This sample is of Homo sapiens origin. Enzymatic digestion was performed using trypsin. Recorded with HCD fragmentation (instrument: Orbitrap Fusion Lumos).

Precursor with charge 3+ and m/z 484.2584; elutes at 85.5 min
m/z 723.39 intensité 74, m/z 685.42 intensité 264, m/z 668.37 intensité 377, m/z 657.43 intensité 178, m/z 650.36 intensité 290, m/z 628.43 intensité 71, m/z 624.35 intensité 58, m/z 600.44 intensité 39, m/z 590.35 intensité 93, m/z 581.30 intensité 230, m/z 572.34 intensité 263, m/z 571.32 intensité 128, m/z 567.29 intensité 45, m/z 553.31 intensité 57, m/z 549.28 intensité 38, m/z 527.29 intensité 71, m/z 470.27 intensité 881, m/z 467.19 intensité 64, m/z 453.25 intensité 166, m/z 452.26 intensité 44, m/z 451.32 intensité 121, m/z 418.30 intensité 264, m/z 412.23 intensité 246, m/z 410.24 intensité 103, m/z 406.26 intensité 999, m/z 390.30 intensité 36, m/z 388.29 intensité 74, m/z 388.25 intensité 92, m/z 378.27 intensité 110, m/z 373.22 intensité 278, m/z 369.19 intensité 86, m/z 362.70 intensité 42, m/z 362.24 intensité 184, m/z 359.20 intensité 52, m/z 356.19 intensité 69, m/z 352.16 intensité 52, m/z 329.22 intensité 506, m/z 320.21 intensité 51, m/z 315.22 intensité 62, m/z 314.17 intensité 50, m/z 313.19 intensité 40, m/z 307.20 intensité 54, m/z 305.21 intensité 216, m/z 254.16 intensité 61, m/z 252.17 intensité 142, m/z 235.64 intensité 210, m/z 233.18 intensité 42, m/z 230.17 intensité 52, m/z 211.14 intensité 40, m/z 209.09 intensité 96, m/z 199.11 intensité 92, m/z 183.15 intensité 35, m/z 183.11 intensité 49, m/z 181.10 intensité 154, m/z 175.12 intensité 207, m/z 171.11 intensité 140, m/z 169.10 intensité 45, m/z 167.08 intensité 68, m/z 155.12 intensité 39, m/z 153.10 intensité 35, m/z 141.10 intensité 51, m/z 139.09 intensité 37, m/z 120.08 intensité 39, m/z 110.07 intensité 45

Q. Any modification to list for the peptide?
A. Yes. Mods: a TMTpro tag on the N-terminus and phosphorylation on S3.

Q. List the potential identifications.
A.
1. (tmtpro)-TPS(ph)LPTPPTR	95%

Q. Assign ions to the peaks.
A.
171.11  internal PT-CO
175.12  y1+
181.10  internal PT-H2O
183.15  internal LP-CO
199.11  internal PT
211.14  internal LP
235.64  y4++
305.21  tag ion
356.19  y3-NH3+
373.22  y3+
378.27  a1+
406.26  b1+
452.26  y4-H2O+
453.25  y4-NH3+
470.27  y4+
553.31  y5-H2O+
571.32  y5+
572.34  b3-H3PO4+
650.36  y6-H2O+
668.37  y6+
685.42  b4-H3PO4+